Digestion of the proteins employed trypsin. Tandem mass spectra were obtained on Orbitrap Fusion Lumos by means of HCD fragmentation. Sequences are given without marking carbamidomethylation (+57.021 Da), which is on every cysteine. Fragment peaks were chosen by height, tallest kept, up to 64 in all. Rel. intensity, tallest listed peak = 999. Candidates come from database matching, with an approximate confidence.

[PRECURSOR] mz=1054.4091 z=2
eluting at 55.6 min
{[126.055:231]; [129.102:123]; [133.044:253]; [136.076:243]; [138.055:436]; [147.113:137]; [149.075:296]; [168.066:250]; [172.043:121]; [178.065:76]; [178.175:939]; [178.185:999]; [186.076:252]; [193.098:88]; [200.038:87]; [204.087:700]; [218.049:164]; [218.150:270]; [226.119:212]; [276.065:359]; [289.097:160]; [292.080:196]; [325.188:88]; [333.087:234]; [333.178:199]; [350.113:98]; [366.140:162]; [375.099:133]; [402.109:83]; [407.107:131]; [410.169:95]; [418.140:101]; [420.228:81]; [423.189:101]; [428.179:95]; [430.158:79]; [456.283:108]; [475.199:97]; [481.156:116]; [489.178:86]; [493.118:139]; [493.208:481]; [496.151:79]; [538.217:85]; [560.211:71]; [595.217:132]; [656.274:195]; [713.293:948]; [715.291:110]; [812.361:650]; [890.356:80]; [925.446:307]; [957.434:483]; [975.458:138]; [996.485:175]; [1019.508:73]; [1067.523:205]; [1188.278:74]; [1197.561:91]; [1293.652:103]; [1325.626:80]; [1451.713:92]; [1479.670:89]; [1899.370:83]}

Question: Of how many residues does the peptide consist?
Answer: 18 amino acid residues.

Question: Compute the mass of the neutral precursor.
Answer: Subtract 1.00728 from the m/z and multiply the result by 2: 2106.804 Da.

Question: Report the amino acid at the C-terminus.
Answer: Lysine, symbol K.

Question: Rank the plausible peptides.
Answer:
* MCDGCCQEAAIVGYCDAK	99%

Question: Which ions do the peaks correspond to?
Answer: 129.10 [y(1)-H2O], 133.04 [immonium C(cam)], 136.08 [immonium Y], 147.11 [y(1)], 218.15 [y(2)], 292.08 [b(2)], 333.09 [internal-CDG], 333.18 [y(3)], 407.11 [b(3)], 418.14 [internal-CQE], 475.20 [y(4)-H2O], 489.18 [internal-CQEA], 493.12 [internal-CDGC], 493.21 [y(4)], 496.15 [internal-GYCD], 656.27 [y(5)], 713.29 [y(6)], 812.36 [y(7)], 925.45 [y(8)], 996.49 [y(9)], 1067.52 [y(10)]

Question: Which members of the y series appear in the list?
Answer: y1, y2, y3, y4, y5, y6, y7, y8, y9 and y10.

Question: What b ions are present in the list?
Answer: b2 and b3.

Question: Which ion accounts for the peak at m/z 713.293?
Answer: The peak at m/z 713.293 comes from y(6), that is, the last 6 residues (GYCDAK), charge 1+.